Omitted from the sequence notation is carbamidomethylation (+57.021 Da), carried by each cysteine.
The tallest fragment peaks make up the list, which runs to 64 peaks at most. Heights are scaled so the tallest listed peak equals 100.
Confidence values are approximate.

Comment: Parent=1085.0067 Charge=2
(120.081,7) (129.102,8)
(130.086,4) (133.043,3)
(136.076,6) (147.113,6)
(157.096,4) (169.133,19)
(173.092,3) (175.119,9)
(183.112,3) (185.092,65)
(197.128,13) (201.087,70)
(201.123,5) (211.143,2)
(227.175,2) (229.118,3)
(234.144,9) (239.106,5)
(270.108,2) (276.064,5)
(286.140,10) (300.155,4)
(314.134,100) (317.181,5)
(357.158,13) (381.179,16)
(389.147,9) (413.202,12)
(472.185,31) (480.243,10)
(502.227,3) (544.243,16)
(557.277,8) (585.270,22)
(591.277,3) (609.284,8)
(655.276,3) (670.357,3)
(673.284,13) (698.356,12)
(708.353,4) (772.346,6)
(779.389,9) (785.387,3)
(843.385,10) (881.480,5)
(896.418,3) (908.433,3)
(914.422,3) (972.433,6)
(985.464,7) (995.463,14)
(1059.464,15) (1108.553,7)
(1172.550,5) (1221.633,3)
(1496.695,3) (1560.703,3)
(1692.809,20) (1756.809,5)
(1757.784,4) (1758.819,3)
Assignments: 147.113 [y1 +K], 234.144 [y2 +S], 381.179 [y3 +M(ox)], 544.243 [y4 +Y], 673.284 [y5 +E], 772.346 [y6 +V], 843.385 [y7 +A], 972.433 [y8 +E], 1059.464 [y9 +S], 1172.550 [y10 +L], 1756.809 [y15], 185.092 [b2 +(ac)-AA], 314.134 [b3 +E], 413.202 [b4 +V], 129.102 [y1-18], 130.086 [y1-17], 317.181 [y3-64], 480.243 [y4-64], 609.284 [y5-64], 655.276 [y5-18], 708.353 [y6-64], 779.389 [y7-64], 908.433 [y8-64], 995.463 [y9-64], 1108.553 [y10-64], 1221.633 [y11-64], 1496.695 [y13-64], 1692.809 [y15-64], 157.096 [a2], 286.140 [a3], 169.133 [int(VP-28)], 173.092 [int(AE-28)], 183.112 [int(LS-18)], 197.128 [int(VP)], 201.087 [int(AE)], 201.123 [int(LS)], 227.175 [int(LL)], 229.118 [int(EV)], 276.064 [int(CD)], 300.155 [int(AEV)], 357.158 [int(PVC)], 389.147 [int(CDL)], 472.185 [int(PVCD)], 585.270 [int(PVCDL)], 698.356 [int(PVCDLL)], 133.043 [imm(C(cam))], 136.076 [imm(Y)]
Likeliest peptide: (ac)-AAEVPVCDLLSEAVEYM(ox)SK
Conf.: secure
Also possible: none
Theoretical neutral mass: 2168.0017 Da | Bonds covered: 13 of 18 | Organism: Spodoptera frugiperda | Measured neutral mass: 2167.999 Da

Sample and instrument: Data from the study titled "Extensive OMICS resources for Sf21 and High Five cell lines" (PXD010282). The study's record names Spodoptera frugiperda and Trichoplusia ni. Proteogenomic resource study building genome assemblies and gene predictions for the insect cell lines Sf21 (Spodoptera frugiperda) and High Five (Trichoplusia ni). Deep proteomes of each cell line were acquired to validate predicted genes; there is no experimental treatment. The sample: strain: Sf21; material: cells; extract: tryptic peptides, high pH reversed-phase prefractionated; method: MaxQuant Andromeda peak list, HCD FTMS. Peptides were produced with trypsin as the protease. The peak lists were processed by MaxQuant, which moves fragments of known charge to their 1+ m/z.